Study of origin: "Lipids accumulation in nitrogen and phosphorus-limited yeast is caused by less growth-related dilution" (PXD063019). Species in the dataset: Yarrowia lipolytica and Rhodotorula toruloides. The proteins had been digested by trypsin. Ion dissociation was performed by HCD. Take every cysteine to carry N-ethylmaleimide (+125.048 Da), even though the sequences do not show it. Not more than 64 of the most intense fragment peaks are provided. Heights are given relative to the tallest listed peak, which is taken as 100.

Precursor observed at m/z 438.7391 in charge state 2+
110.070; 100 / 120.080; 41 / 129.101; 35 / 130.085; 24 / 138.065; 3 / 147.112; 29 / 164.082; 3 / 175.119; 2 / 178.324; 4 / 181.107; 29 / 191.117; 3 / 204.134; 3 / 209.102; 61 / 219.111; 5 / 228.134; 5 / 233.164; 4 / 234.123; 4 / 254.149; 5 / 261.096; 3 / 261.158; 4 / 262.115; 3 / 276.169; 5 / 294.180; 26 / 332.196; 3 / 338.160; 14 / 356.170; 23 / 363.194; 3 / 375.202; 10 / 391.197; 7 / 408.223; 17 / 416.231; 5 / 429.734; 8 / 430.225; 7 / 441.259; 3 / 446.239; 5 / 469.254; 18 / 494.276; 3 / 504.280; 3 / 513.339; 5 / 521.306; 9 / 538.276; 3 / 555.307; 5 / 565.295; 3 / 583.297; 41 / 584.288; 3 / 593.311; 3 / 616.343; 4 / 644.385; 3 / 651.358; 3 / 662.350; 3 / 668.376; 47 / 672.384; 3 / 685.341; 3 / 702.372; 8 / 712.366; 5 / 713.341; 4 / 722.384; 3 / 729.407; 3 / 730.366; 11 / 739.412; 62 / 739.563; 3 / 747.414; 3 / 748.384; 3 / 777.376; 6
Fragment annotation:
- y1, 147.11
- y2, 294.18
- y3, 408.22
- y4, 521.31
- y4^2+, 261.16
- y5, 668.38
- y6, 739.41
- b2, 209.10
- b3, 356.17
- b4, 469.25
- b5, 583.30
- b6, 730.37
- y1-H2O, 129.10
- y1-NH3, 130.09
- y2-H2O, 276.17
- y3-NH3, 391.20
- y4-NH3, 504.28
- y6-NH3, 722.38
- b3-H2O, 338.16
- b6-NH3, 713.34
- a2, 181.11
- a4, 441.26
- a6, 702.37
- p-H2O^2+, 429.73
- p-NH3^2+, 430.23
- AF-CO internal, 191.12
- AF internal, 219.11
- LN internal, 228.13
- AFL internal, 332.20
- FLN internal, 375.20
- AFLN internal, 446.24
- imm(H), 110.07
- imm(F), 120.08
Match: HAFLNFK
Estimated confidence: 99%
Calculated mass: 875.4654 Da | Mass error: -2.0 ppm | Explained intensity: 86%